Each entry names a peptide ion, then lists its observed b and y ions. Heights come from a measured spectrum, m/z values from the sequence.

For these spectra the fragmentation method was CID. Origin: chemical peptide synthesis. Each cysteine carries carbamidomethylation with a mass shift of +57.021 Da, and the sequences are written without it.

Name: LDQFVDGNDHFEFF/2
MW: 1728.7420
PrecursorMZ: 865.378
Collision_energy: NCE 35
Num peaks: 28
313.155 180 y2
357.177 70 b3
442.197 10 y3
504.245 90 b4
571.249 10 b10++
589.266 20 y4
603.314 170 b5
644.783 10 b11++
687.293 20 y11++
709.305 230 b12++
718.341 160 b6
726.325 120 y5
751.323 230 y12++
775.362 170 b7
782.839 999 b13++
808.836 20 y13++
841.352 50 y6
889.405 20 b8
955.394 30 y7
1004.432 20 b9
1012.416 310 y8
1127.443 519 y9
1141.491 50 b10
1226.511 170 y10
1288.559 60 b11
1373.580 80 y11
1417.602 410 b12
1564.670 10 b13

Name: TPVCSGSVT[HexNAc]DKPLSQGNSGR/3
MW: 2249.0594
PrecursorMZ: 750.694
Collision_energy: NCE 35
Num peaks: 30
298.176 160 b3
319.172 10 y3
353.167 10 y7++
433.215 30 y4
458.207 370 b4
490.237 150 y5
522.283 360 y10++
545.239 60 b5
579.797 80 y11++
602.260 20 b6
618.295 100 y6
668.308 50 b11++
689.292 50 b7
705.327 310 y7
731.860 100 y12++
781.394 60 y13++
788.361 90 b8
818.411 70 y8
824.910 70 y14++
853.421 350 y15++
880.922 10 b15++
896.937 529 y16++
915.464 999 y9
976.953 939 y17++
1026.487 589 y18++
1043.559 230 y10
1075.013 20 y19++
1158.586 40 y11
1207.515 40 b10
1335.610 20 b11

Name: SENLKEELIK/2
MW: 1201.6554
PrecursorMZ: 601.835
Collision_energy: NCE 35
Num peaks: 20
217.082 139 b2
260.197 139 y2
331.125 278 b3
373.281 194 y3
415.698 166 b7++
436.776 28 y7++
444.209 166 b4
472.240 833 b8++
493.798 999 y8++
502.324 222 y4
558.319 111 y9++
572.304 28 b5
631.366 500 y5
701.346 139 b6
759.461 611 y6
830.389 222 b7
872.545 194 y7
943.473 611 b8
986.588 222 y8
1056.557 472 b9